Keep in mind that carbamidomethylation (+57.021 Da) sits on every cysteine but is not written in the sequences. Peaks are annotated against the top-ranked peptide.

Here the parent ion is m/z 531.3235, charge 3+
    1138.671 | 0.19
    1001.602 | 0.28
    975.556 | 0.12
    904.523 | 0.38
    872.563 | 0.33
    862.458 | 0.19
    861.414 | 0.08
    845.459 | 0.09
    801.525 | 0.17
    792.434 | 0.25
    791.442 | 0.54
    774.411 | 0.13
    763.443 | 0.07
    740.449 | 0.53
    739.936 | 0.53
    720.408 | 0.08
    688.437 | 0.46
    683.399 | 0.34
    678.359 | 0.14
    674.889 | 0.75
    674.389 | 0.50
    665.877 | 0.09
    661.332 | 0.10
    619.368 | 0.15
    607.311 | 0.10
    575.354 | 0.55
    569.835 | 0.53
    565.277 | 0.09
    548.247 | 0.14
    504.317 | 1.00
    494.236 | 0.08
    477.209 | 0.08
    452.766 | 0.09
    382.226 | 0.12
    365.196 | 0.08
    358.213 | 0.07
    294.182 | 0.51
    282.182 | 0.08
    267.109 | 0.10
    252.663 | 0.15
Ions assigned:
294.182,y2+ +FK
504.317,y4+ +PL
252.663,y4++
575.354,y5+ +A
688.437,y6+ +L
801.525,y7+ +L
872.563,y8+ +A
1001.602,y9+ +E
1138.671,y10+ +H
569.835,y10++
619.368,y11++ +V
683.399,y12++ +Q
739.936,y13++ +L
720.408,b6+
791.442,b7+ +A
904.523,b8+ +L
452.766,b8++
674.389,y12-H2O++
674.889,y12-NH3++
774.411,b7-NH3+
763.443,a7+
267.109,int HE
282.182,int LAP
358.213,int PLF
365.196,int QVH
494.236,int QVHE
Suggested sequence: LLQVHEALLAPLFK
P(correct): 0.99
Modifications: none | Formula: C77H126N18O18 | Calculated mass: 1590.9497 Da | Precursor error: -0.7 ppm | Matched intensity: 79% | Stretches of unproven order: P11-L12, F13-K14

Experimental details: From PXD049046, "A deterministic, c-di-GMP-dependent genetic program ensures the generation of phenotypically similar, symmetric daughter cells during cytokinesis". Organism: Myxococcus xanthus. Conditions of this sample: material: cells; treatment: biotin 100 µM and cephalexin 35 µg/ml; time: 4 h; medium: 1% CTT liquid medium; extract: streptavidin enrichment of biotinylated proteins, on-bead tryptic digest. The protease here was trypsin. MS instrument: Orbitrap Exploris 480 | fragmentation: HCD.